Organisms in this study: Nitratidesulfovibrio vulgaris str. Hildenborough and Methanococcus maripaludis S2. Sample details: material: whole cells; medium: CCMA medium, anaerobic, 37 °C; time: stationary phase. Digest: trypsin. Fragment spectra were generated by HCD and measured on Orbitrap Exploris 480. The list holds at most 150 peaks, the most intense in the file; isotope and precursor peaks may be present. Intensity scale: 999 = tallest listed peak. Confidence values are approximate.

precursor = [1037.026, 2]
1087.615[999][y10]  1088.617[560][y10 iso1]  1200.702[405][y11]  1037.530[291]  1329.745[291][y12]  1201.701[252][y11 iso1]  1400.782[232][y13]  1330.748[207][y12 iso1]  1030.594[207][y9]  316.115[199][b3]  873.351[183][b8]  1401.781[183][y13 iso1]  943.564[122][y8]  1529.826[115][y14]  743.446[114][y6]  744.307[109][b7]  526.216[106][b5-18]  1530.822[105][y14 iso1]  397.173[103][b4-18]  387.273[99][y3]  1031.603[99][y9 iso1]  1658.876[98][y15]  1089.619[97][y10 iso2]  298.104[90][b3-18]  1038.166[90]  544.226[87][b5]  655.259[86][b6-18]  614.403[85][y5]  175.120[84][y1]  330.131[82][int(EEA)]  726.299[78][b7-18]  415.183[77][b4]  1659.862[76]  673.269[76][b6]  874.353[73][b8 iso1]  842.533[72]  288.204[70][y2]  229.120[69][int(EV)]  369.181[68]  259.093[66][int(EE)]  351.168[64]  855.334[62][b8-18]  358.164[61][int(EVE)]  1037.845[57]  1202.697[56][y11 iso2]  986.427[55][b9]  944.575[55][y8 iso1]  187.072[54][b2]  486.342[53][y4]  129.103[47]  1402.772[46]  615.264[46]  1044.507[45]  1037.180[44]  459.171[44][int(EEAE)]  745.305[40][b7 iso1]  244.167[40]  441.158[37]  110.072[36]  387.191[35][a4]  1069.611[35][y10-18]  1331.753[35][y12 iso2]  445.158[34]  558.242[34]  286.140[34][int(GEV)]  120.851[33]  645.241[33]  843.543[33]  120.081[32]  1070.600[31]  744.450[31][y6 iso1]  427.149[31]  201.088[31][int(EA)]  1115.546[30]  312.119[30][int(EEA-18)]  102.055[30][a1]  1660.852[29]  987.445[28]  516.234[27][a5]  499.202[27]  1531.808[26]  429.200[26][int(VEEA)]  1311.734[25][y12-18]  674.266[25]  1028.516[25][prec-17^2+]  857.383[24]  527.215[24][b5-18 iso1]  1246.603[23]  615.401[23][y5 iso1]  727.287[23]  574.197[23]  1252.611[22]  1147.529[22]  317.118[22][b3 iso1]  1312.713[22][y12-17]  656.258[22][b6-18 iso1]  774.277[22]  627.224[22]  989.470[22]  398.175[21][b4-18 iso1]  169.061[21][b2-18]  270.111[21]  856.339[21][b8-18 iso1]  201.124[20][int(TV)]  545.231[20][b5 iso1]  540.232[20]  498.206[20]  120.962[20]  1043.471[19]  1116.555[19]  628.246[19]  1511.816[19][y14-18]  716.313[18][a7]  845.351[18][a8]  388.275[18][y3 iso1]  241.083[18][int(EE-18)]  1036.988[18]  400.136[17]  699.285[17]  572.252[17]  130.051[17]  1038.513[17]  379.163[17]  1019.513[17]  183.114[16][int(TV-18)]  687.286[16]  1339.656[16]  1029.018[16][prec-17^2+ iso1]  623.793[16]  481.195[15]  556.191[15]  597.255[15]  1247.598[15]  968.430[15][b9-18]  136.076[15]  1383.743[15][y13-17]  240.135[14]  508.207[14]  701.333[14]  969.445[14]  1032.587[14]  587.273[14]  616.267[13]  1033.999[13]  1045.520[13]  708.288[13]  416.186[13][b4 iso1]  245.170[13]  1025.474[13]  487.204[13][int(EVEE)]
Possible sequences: {"EGEVEEAEIGSTVEQVVLR": "99%"}
Modifications: none; Calculated mass: 2072.0273 Da; Share of listed intensity explained: 76%; Protein match: Universal stress protein family (DVU_0261, Q72FF3); Species: Nitratidesulfovibrio vulgaris; Measured neutral mass: 2072.037 Da